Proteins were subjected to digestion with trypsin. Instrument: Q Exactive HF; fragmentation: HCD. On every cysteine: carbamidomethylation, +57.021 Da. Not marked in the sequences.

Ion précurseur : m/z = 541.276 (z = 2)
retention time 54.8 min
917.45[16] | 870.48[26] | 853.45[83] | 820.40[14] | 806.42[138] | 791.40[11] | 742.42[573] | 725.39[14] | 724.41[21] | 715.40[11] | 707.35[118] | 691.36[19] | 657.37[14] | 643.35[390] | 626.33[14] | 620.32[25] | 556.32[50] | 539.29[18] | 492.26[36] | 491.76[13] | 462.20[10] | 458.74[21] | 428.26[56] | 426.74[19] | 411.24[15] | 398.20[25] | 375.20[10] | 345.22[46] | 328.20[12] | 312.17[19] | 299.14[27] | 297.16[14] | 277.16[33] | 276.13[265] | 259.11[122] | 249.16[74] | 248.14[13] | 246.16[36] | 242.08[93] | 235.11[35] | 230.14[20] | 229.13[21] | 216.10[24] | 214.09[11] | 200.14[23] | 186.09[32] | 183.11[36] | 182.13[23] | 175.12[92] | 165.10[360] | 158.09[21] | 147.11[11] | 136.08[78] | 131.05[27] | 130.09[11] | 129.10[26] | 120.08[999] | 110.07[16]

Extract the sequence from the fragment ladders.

With a charge of 2+, the precursor at m/z 541.276 amounts to 1080.537 Da as a neutral molecule.

The y series is read from the C-terminus and starts from water plus a proton (19.018):
y1 175.12: +156.10 = R
y2 246.16: +71.04 = A
y3 345.22: +99.06 = V
y4 492.26: +147.04 = M(+15.99)
y5 620.32: +128.06 = Q
y6 707.35: +87.03 = S
y7 806.42: +99.07 = V
From the final y ion to the whole peptide (MH+): 275.12 = a gap, perhaps F + Q, or K + M(+15.99)

b series, reading in from the N-terminus, initial value a proton (1.007):
b2 276.13: +275.12 = a gap, perhaps F + Q, or K + M(+15.99)
b3 375.20: +99.07 = V

From these steps alone: [275.12 Da]VSQM(ox)VAR.

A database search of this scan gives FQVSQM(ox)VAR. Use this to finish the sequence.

275.12 = FQ (calculated 275.127)
Its calculated mass is 1080.539 Da, and the precursor gives 1080.537.

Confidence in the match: almost certain
Assignments: 175.12 y1, 246.16 y2, 345.22 y3, 492.26 y4, 620.32 y5, 707.35 y6, 806.42 y7, 276.13 b2, 375.20 b3, 158.09 y1-17, 229.13 y2-17, 328.20 y3-17, 428.26 y4-64, 556.32 y5-64, 643.35 y6-64, 742.42 y7-64, 870.48 y8-64, 917.45 y8-17, 458.74 y8-18^2+, 259.11 b2-17, 248.14 a2, 216.10 internal-SQ, 462.20 internal-VSQM(ox), 120.08 imm(F)